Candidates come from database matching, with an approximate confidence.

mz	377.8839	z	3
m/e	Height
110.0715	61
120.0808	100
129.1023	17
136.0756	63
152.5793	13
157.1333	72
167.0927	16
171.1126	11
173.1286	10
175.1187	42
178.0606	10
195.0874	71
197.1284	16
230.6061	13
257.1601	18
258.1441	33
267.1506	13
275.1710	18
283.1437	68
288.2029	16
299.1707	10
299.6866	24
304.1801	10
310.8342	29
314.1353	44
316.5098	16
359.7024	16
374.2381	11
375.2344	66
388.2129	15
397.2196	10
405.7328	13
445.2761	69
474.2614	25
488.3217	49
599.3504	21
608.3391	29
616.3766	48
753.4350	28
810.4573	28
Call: AIHGHQLSLR 99%
Modifications: none
Elemental formula: C49H82N18O13
Calculated monoisotopic mass: 1130.6309 Da
Protein match: Ankyrin repeat and SOCS box protein 9 (ASB9, Q96DX5)
Location: 44-53
Precursor neutral mass: 1130.630 Da
Order not shown by the fragments: A1-I2
Assigned peaks: imm. H 110.0715, a2+ 157.1333, HG-CO internal 167.0927, y1+ 175.1187, HG internal 195.0874, y2+ 288.2029, y5-H2O++ 299.6866, b3-H2O+ 304.1801, y8+++ 316.5098, y3+ 375.2344, y7-NH3++ 397.2196, y7++ 405.7328, y8++ 474.2614, y4+ 488.3217, y5-NH3+ 599.3504, y5+ 616.3766, y6+ 753.4350, y7+ 810.4573

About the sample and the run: organism=Homo sapiens. These are HCD spectra.